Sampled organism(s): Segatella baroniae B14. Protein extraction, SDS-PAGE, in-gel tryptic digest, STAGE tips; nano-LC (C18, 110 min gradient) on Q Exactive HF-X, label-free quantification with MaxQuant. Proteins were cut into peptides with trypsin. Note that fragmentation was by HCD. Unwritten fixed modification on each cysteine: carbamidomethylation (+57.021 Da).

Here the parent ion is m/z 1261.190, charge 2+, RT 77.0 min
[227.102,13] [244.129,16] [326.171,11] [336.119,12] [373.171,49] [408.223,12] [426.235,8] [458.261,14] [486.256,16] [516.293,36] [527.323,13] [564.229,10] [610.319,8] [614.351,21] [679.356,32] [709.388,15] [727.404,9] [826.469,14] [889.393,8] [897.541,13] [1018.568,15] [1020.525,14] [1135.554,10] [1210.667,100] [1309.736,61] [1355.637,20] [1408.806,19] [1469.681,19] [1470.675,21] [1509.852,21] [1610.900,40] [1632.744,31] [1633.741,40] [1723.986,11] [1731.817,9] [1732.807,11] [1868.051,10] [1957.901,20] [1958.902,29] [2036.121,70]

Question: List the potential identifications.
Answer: {"SGVEIPAGSITTVVPTDLAVSPSPVK": 0.99}

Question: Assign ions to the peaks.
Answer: [(527.323, "y5"), (614.351, "y6"), (897.541, "y9"), (1210.667, "y12"), (1309.736, "y13"), (1408.806, "y14"), (1509.852, "y15"), (1610.900, "y16"), (1723.986, "y17"), (1868.051, "y19"), (2036.121, "y21"), (1018.568, "y21++"), (244.129, "b3"), (373.171, "b4"), (486.256, "b5"), (458.261, "a5"), (426.235, "int PAGSI")]

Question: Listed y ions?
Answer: y5, y6, y9, y12, y13, y14, y15, y16, y17, y19 and y21.

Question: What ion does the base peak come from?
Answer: Peak m/z 1210.667 -> y12: the last 12 residues (PTDLAVSPSPVK), charge 1+.